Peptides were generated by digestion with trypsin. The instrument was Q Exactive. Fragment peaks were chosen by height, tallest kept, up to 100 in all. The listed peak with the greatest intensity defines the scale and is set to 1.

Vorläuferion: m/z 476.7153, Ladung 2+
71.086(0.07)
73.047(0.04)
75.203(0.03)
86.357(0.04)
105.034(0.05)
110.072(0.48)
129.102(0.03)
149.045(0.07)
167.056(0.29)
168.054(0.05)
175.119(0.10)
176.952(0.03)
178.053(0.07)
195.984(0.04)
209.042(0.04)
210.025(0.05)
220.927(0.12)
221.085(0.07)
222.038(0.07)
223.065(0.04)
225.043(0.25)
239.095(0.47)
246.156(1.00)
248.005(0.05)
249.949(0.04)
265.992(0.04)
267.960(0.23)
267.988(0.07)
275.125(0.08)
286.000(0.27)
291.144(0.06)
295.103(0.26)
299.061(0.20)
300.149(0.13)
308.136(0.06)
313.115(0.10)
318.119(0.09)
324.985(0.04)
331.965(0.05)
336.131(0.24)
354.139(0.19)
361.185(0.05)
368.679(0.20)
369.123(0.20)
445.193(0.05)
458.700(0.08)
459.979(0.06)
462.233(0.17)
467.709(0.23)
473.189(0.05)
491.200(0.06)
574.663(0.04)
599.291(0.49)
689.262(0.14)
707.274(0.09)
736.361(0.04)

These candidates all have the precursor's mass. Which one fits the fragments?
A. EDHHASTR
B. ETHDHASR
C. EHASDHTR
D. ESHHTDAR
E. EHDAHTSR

ESHHTDAR, labeled D. Matched b and y ion counts: 1 for A, 1 for B, 1 for C, 11 for D and 1 for E.

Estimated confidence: very strong, 99%
Marked peaks: 110.07 is imm. H, 175.12 is y1, 246.16 is y2, 275.13 is int(HH), 291.14 is y5-H2O 2+, 300.15 is y5 2+, 336.13 is b3-H2O, 354.14 is b3, 361.19 is y3, 368.68 is y6 2+, 462.23 is y4, 467.71 is precursor-H2O 2+, 473.19 is b4-H2O, 491.20 is b4, 599.29 is y5, 689.26 is b6-H2O, 707.27 is b6, 736.36 is y6